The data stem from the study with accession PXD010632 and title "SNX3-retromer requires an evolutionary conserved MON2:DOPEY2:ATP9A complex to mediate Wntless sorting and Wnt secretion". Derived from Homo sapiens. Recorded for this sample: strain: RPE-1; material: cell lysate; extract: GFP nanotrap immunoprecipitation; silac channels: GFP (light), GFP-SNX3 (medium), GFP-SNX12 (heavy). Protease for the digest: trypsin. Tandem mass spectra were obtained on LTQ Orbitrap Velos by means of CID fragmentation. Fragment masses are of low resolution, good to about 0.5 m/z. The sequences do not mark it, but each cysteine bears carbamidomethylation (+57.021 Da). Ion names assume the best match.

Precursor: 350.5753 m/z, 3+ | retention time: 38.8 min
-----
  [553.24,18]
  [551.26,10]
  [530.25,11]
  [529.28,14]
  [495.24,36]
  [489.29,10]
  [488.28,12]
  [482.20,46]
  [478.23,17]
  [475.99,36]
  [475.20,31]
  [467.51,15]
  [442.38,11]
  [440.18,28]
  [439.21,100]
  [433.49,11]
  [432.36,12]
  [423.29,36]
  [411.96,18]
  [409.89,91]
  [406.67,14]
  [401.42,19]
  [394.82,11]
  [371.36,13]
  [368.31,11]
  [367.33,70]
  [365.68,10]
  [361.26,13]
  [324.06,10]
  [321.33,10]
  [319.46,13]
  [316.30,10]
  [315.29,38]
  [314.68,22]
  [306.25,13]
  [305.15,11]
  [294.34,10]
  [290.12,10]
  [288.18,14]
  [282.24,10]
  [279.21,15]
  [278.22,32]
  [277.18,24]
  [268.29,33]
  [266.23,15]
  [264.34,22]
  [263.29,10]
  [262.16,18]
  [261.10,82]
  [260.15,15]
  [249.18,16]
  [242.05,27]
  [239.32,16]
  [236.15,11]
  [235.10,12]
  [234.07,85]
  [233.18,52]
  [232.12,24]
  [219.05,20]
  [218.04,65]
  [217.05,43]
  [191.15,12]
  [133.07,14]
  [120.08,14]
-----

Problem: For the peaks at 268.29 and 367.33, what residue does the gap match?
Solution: It works out to 99.04, which fits valine (V) (residue mass 99.07).

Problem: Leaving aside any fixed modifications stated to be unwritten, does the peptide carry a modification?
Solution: Yes. Modification(s): a SILAC label on K2 and a heavy SILAC label on R9.

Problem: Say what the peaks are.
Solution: {"268.29": "y2 +SR[+6.0201]", "367.33": "y3 +V", "495.24": "y4 +Q", "361.26": "y6(2+) +LL", "409.89": "y7(2+) +P", "475.99": "y8(2+) +K[+4.0251]", "232.12": "b2 +VK[+4.0251]", "442.38": "b4 +PL", "278.22": "b5(2+) +L", "368.31": "y3 isotope"}

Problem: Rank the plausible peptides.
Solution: VK[+4.0251]PLLQVSR[+6.0201] (99%)